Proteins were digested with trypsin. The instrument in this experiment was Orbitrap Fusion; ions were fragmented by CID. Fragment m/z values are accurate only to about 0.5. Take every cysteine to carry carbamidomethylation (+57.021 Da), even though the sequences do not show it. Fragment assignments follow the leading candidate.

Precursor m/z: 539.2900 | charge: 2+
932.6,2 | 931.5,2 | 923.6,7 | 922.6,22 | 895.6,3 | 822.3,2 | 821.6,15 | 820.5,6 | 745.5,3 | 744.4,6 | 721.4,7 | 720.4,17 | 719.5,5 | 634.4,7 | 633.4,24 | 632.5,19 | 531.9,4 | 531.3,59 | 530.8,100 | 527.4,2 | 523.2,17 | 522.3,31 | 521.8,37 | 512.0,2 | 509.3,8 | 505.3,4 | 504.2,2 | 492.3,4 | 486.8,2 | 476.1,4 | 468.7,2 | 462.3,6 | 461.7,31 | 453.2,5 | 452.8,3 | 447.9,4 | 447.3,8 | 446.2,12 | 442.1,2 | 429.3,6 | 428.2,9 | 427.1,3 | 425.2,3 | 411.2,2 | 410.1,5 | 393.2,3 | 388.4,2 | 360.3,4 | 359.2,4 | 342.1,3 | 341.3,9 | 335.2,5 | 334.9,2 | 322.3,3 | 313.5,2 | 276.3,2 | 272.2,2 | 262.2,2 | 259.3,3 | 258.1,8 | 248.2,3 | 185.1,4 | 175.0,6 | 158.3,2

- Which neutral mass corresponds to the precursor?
  In daltons, 1076.565, from (m/z − 1.00728) × 2.

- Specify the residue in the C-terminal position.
  K (lysine).

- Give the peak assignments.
  - 248.2: y2+
- 335.2: y3+
- 632.5: y6+
- 719.5: y7+
- 820.5: y8+
- 461.7: y9++
- 258.1: b3+
- 359.2: b4+
- 446.2: b5+
- 931.5: b10+
- 341.3: b4-H2O+
- 428.2: b5-H2O+
- 530.8: parent-H2O++

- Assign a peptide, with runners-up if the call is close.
  1. GVTTSPTVSTK	confident, 99%

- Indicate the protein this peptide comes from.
  Uncharacterized protein (AB1Y20_018234, A0AB34JRP0), residues 64 to 74 (other genes whose proteins hold it: 1).